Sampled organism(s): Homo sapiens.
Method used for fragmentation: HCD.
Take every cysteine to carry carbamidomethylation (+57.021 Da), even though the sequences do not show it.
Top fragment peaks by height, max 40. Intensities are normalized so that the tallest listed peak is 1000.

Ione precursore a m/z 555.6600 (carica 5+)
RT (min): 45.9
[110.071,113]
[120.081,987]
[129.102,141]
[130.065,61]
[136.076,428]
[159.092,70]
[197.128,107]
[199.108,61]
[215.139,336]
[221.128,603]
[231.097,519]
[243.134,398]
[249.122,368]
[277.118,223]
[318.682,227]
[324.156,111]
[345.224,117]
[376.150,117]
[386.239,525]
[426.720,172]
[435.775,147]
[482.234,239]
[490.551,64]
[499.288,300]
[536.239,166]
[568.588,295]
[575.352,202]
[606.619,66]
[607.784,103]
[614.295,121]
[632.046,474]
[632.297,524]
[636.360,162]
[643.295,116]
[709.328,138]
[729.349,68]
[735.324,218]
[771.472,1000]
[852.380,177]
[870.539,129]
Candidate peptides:
#1 TFPPEWAQLPHHDSYDSEGPHGLR via the M+1 peak	90%
Modified residues: none; Calculated monoisotopic mass: 2772.2681 Da; Share of listed intensity explained: 43%; Bond coverage: 7 of 23; Protein's organism: Homo sapiens; Observed mass: 2773.264 Da (M+1 peak); Residues whose order the peaks leave open: T1-F2, P3-L9, H12-D16, S17-E18, G19-H21, G22-R24
Annotated peaks:
110.071	immonium H
120.081	immonium F
136.076	immonium Y
159.092	immonium W
221.128	a2+
249.122	b2+
318.682	y6++
324.156	PPE internal
345.224	y3+
426.720	y8++
490.551	y13+++
536.239	y14+++
568.588	y15+++
636.360	y6+
709.328	PPEWAQ internal
735.324	y13++
852.380	y15++